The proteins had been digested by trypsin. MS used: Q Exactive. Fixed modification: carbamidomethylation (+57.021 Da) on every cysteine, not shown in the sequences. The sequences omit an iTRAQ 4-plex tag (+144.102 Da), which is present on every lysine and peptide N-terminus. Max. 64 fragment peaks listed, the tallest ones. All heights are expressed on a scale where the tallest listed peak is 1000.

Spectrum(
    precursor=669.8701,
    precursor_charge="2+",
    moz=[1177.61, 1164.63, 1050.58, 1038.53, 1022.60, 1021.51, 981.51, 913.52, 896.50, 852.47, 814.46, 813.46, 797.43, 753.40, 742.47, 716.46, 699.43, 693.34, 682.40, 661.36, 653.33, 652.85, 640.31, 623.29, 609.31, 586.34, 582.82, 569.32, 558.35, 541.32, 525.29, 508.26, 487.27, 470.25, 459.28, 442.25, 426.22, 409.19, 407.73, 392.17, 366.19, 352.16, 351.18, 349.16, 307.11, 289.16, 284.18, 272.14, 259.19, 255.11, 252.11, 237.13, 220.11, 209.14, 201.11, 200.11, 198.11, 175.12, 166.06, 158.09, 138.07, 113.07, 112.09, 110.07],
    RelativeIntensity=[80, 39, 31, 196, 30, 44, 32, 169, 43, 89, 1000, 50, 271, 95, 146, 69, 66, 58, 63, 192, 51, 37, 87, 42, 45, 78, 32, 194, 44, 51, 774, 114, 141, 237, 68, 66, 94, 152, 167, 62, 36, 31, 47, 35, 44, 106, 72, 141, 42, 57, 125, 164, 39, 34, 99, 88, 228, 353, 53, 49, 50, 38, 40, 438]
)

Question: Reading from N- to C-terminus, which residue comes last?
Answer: Arginine, symbol R.

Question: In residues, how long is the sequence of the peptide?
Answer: 10 amino acid residues.

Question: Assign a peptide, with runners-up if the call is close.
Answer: RGEVIDVHNR
Estimated confidence: 0.99

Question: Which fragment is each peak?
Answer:
- 175.12: y1
- 289.16: y2
- 426.22: y3
- 525.29: y4
- 640.31: y5
- 753.40: y6
- 852.47: y7
- 981.51: y8
- 1038.53: y9
- 487.27: b3
- 586.34: b4
- 699.43: b5
- 814.46: b6
- 407.73: b6(2+)
- 913.52: b7
- 1050.58: b8
- 1164.63: b9
- 582.82: b9(2+)
- 158.09: y1-NH3
- 272.14: y2-NH3
- 409.19: y3-NH3
- 508.26: y4-NH3
- 623.29: y5-NH3
- 1021.51: y9-NH3
- 470.25: b3-NH3
- 569.32: b4-NH3
- 682.40: b5-NH3
- 797.43: b6-NH3
- 896.50: b7-NH3
- 459.28: a3
- 558.35: a4
- 661.36: precursor-NH3(2+)
- 209.14: int VH-CO
- 237.13: int VH
- 252.11: int HN
- 351.18: int VHN
- 352.16: int DVH
- 110.07: imm H
- 112.09: imm R-NH3